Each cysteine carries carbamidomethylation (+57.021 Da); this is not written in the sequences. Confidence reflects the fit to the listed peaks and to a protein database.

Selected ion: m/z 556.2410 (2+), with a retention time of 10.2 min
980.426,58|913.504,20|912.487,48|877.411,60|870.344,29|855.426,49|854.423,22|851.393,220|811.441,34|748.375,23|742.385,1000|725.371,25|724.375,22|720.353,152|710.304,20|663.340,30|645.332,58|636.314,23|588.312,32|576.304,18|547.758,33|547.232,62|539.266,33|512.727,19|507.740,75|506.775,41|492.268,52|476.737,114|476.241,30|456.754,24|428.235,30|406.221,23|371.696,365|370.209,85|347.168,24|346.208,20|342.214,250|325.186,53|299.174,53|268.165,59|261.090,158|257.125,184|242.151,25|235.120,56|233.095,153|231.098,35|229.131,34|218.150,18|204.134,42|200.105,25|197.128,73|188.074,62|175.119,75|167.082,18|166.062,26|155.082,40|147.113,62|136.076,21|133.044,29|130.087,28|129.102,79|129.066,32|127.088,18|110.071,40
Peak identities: 129.102 = y1-H2O; 130.087 = y1-NH3; 147.113 = y1; 218.150 = y2; 233.095 = a2; 261.090 = b2; 346.208 = y3; 547.232 = prec-H2O 2+; 576.304 = y5; 720.353 = y7; 851.393 = y8
First choice: MEMGSTEQAK (almost certain, 99%)
Chemical formula: C43H74N12O18S2
Mass error: -1.0 ppm
Intensity explained: 21%
Backbone bonds with an ion: 6 of 9
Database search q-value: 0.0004
Protein match: Chromosome alignment-maintaining phosphoprotein 1 (Champ1, Q8K327)
Stretches of unproven order: M1-E2, G4-S5, T6-E7

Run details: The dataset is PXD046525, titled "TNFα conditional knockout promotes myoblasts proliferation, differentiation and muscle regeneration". In terms of species, the sample is from Mus musculus. The sample: material: primary myoblasts; genotype: floxed control (Tnf flox); time: 2 days differentiation; extract: nuclear protein fraction. Enzyme used for proteolysis: trypsin. Instrument = Orbitrap Exploris 480; fragmentation = HCD.